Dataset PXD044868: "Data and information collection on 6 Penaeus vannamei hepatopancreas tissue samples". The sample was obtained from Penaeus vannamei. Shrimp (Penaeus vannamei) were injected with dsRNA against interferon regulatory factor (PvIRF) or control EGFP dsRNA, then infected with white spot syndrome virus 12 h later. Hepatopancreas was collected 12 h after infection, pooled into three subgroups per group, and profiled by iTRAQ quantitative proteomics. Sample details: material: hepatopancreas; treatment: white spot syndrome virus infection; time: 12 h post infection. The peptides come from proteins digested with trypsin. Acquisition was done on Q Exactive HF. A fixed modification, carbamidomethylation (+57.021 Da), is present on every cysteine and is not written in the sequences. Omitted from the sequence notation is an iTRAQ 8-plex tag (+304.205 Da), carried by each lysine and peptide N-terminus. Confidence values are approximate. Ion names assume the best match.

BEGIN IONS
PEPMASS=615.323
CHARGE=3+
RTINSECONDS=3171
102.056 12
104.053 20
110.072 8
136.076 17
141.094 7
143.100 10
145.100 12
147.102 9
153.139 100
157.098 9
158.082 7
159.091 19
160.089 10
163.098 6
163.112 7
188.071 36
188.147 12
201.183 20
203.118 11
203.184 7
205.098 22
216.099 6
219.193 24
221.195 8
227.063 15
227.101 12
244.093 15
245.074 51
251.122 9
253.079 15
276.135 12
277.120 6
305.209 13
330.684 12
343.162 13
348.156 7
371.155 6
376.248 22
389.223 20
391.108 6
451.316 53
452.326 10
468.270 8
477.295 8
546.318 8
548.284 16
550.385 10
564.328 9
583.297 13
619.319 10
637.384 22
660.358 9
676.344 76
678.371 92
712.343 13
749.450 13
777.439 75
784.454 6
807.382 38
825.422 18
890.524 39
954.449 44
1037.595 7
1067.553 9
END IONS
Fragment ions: 548.284 y4 | 619.319 y5 | 676.344 y6 | 807.382 y7 | 954.449 y8 | 376.248 b1 | 477.295 b2 | 564.328 b3 | 678.371 b4 | 777.439 b5 | 890.524 b6 | 1037.595 b7 | 227.101 y2-H2O | 546.318 b3-H2O | 660.358 b4-H2O | 749.450 a5 | 276.135 int(GAF) | 102.056 imm(E) | 104.053 imm(M)
First choice: ATSNVLFMGAFREP (near certain)
Mods: only the fixed ones
Intensity explained: 42%
Backbone bonds with an ion: 10 of 13
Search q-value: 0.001
Taxon: Penaeus vannamei
Measured neutral mass: 1842.947 Da
Order taken from the database: F11-P14